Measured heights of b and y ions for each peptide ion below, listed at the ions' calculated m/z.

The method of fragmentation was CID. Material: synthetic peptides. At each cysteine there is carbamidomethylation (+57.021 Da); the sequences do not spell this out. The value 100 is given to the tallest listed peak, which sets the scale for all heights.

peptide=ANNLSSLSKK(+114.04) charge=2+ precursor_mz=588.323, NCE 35
(186.087,8) b2
(261.156,3) y1
(300.130,14) b3
(389.251,10) y2
(413.214,19) b4
(438.761,3) y7++
(458.248,2) b9++
(476.283,31) y3
(495.783,18) y8++
(500.246,8) b5
(552.804,13) y9++
(676.399,32) y5
(700.362,4) b7
(763.431,100) y6
(787.394,3) b8
(876.515,18) y7
(915.489,3) b9
(990.558,11) y8

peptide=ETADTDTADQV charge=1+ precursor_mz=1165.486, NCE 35
(518.209,2) b5
(533.257,2) y5
(633.236,13) b6
(648.284,5) y6
(734.284,7) b7
(749.331,3) y7
(805.321,37) b8
(864.358,15) y8
(920.348,45) b9
(935.395,19) y9
(1048.406,100) b10

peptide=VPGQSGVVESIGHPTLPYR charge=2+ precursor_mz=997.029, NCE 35
(435.235,18) y3
(526.262,5) b6
(527.296,1) y9++
(548.319,5) y4
(625.330,9) b7
(649.367,3) y5
(684.867,2) y12++
(724.399,5) b8
(746.420,100) y6
(762.912,3) y14++
(806.428,8) y15++
(853.441,9) b9
(870.457,7) y16++
(883.478,16) y7
(898.968,27) y17++
(940.500,42) y8
(947.495,43) y18++
(1053.584,16) y9
(1110.579,5) b12
(1140.616,21) y10
(1247.638,61) b13
(1269.659,23) y11
(1344.691,2) b14
(1368.727,26) y12
(1445.738,3) b15
(1467.795,2) y13
(1524.817,7) y14
(1558.822,16) b16
(1611.849,8) y15
(1796.929,4) y17
(1818.938,2) b18

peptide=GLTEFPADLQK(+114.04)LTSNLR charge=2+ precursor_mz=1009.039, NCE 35
(288.203,1) y2
(401.203,4) b4
(402.246,4) y3
(489.278,15) y4
(537.307,1) y8++
(548.271,7) b5
(590.326,26) y5
(593.849,1) y9++
(651.362,2) y10++
(686.881,2) y11++
(703.410,23) y6
(716.361,2) b7
(735.407,45) y12++
(808.941,46) y13++
(831.388,4) b8
(873.463,6) y14++
(923.987,15) y15++
(944.472,6) b9
(945.548,22) y7
(980.529,4) y16++
(1072.531,4) b10
(1073.606,19) y8
(1186.690,23) y9
(1301.717,15) y10
(1314.669,8) b11
(1372.754,8) y11
(1427.753,12) b12
(1469.807,100) y12
(1528.801,7) b13
(1615.833,2) b14
(1616.875,9) y13
(1729.875,2) b15
(1842.960,2) b16

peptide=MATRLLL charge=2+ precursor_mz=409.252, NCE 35
(132.102,20) y1
(203.085,22) b2
(245.186,9) y2
(287.163,2) b5++
(304.133,2) b3
(343.705,63) b6++
(358.270,2) y3
(460.234,7) b4
(514.371,4) y4
(573.318,17) b5
(615.419,72) y5
(686.456,100) y6

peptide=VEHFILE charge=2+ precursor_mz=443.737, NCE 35
(148.060,36) y1
(261.145,35) y2
(313.668,3) b5++
(366.177,3) b3
(370.211,10) b6++
(374.229,2) y3
(513.246,4) b4
(521.297,1) y4
(626.330,48) b5
(658.356,1) y5
(739.414,100) b6

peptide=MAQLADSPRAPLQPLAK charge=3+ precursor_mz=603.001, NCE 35
(203.085,6) b2
(331.143,27) b3
(383.745,2) y7++
(419.263,1) y8++
(428.287,5) y4
(444.228,17) b4
(485.742,2) b9++
(497.314,3) y9++
(515.265,16) b5
(521.261,6) b10++
(545.840,27) y10++
(556.345,2) y5
(569.787,4) b11++
(589.356,38) y11++
(626.329,4) b12++
(630.292,10) b6
(646.870,94) y12++
(669.429,3) y6
(682.388,100) y13++
(690.359,4) b13++
(717.324,4) b7
(738.885,100) b14++
(766.482,2) y7
(795.427,17) b15++
(802.960,75) y15++
(830.946,4) b16++
(838.478,67) y16++
(970.477,1) b9
(1041.515,1) b10

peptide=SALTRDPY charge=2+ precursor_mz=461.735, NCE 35
(159.076,15) b2
(182.081,11) y1
(272.160,13) b3
(279.134,30) y2
(371.198,6) b7++
(373.208,8) b4
(382.701,100) y6++
(394.161,11) y3
(418.219,5) y7++
(529.309,12) b5
(550.262,19) y4
(644.336,32) b6
(651.310,62) y5
(741.389,6) b7
(764.394,49) y6

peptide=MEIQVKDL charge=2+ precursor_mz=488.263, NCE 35
(247.129,28) y2
(261.090,67) b2
(358.221,13) y6++
(374.174,22) b3
(375.224,38) y3
(422.715,41) b7++
(474.292,30) y4
(502.233,9) b4
(601.301,39) b5
(602.351,49) y5
(715.435,100) y6
(729.396,22) b6
(844.477,40) y7

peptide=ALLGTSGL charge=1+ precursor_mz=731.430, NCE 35
(276.155,5) y3
(298.213,4) b3
(355.234,4) b4
(377.203,9) y4
(434.225,34) y5
(456.282,28) b5
(543.314,38) b6
(547.309,100) y6
(600.335,40) b7
(660.393,3) y7